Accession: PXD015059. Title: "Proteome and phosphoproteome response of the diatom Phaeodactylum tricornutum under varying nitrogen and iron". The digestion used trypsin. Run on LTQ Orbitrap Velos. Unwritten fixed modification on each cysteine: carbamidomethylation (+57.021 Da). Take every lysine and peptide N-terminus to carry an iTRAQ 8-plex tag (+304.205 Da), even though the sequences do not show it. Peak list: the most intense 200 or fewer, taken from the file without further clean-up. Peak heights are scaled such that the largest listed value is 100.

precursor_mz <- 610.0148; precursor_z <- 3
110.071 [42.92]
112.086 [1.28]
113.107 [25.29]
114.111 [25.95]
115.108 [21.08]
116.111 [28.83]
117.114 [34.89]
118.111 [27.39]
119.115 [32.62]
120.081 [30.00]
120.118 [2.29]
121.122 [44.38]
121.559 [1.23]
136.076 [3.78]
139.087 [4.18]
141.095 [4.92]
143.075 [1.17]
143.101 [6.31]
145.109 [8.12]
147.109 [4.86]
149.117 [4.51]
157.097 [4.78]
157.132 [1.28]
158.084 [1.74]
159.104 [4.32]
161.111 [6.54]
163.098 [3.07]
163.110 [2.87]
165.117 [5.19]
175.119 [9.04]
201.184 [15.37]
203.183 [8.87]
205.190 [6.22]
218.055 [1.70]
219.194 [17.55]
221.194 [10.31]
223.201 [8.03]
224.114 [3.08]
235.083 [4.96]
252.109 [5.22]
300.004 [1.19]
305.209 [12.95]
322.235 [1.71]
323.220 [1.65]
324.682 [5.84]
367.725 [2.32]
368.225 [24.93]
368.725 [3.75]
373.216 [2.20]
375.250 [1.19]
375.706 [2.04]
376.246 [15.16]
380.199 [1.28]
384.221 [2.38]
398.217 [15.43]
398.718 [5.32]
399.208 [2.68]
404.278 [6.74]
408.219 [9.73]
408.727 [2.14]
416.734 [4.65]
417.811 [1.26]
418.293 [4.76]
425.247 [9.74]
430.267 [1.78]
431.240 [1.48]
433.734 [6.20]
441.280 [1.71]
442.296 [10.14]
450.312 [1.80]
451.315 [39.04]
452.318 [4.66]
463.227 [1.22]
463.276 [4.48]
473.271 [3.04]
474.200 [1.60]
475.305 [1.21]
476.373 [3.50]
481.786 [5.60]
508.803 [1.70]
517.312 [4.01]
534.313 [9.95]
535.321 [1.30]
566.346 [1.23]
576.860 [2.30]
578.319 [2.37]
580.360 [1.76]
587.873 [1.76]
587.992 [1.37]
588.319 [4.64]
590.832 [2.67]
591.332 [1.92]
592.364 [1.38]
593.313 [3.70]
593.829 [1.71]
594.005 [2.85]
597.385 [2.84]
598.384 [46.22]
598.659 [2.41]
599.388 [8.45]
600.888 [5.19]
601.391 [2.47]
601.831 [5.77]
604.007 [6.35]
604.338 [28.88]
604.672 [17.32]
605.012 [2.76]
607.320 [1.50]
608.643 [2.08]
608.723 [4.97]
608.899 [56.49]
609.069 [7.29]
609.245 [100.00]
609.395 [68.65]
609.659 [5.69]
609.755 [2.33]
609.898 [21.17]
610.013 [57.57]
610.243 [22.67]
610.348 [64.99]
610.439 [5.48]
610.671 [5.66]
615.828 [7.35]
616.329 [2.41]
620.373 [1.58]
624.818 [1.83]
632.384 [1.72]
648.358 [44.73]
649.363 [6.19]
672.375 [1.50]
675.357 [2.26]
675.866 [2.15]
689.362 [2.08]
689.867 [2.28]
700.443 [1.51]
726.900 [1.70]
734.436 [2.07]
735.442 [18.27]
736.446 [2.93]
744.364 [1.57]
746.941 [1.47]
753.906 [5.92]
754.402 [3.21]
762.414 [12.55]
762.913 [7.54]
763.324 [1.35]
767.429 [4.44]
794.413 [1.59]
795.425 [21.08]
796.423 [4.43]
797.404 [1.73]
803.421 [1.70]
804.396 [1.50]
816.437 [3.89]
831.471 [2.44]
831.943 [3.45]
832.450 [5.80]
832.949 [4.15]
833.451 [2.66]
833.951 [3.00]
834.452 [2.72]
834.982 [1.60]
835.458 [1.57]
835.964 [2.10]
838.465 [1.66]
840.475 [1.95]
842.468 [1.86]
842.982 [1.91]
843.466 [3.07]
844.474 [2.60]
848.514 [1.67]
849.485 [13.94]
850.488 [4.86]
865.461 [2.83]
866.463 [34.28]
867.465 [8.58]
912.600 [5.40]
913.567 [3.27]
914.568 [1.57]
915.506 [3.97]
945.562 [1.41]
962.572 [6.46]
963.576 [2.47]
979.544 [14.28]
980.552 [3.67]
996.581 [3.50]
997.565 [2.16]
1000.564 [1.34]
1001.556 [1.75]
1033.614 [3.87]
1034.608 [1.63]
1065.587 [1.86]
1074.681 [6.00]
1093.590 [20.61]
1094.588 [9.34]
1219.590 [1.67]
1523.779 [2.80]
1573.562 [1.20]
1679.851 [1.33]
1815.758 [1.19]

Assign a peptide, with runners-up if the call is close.
ASANFALNHFK
Estimated probability: 0.99

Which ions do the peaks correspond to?
ion	m/z
y1	451.315
y2	598.384
y3	735.442
y3++	368.225
y4	849.485
y4++	425.247
y5	962.572
y5++	481.786
y6	1033.614
y6++	517.312
y7++	590.832
y10++	726.900
b1	376.246
b2	463.276
b3	534.313
b4	648.358
b5	795.425
b6	866.463
b7	979.544
b8	1093.590
b9++	615.828
b10++	689.362
y4-H2O	831.471
y4-NH3	832.450
y4-NH3++	416.734
y5-NH3++	473.271
b9-NH3++	607.320
a5	767.429
a6	838.465
a8	1065.587
p-H2O+++	604.007
p-NH3+++	604.338
p+++	610.013
internal NH-CO	224.114
internal NH	252.109
imm(H)	110.071
whole tag	305.209
reporter	113.107
reporter	114.111
reporter	115.108
reporter	116.111
reporter	117.114
reporter	118.111
reporter	119.115
reporter	120.118
reporter	121.122
y3++ isotope	368.725
y1 isotope	452.318
b3 isotope	535.321
y7++ isotope	591.332
y2 isotope	599.388
p-NH3+++ isotope	604.672
p-NH3+++ 2nd isotope	605.012
p+++ isotope	610.348
b9++ isotope	616.329
b4 isotope	649.363
b10++ isotope	689.867
y3 isotope	736.446
b5 isotope	796.423
y4-NH3 isotope	833.451
y4-NH3 2nd isotope	834.452
y4-NH3 3rd isotope	835.458
y4 isotope	850.488
b6 isotope	867.465
y5 isotope	963.576
b7 isotope	980.552
b8 isotope	1094.588

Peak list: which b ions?
b1, b2, b3, b4, b5, b6, b7, b8, b9 and b10.

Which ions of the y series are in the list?
y1, y2, y3, y4, y5, y6, y7 and y10.

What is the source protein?
Serine/threonine-protein phosphatase T (PTTT1_LOCUS2572, A0A8J9RZD4), residues 93 to 103.

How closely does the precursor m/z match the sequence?
Taking 610.0157 as the calculated m/z, the error equals -1.5 ppm.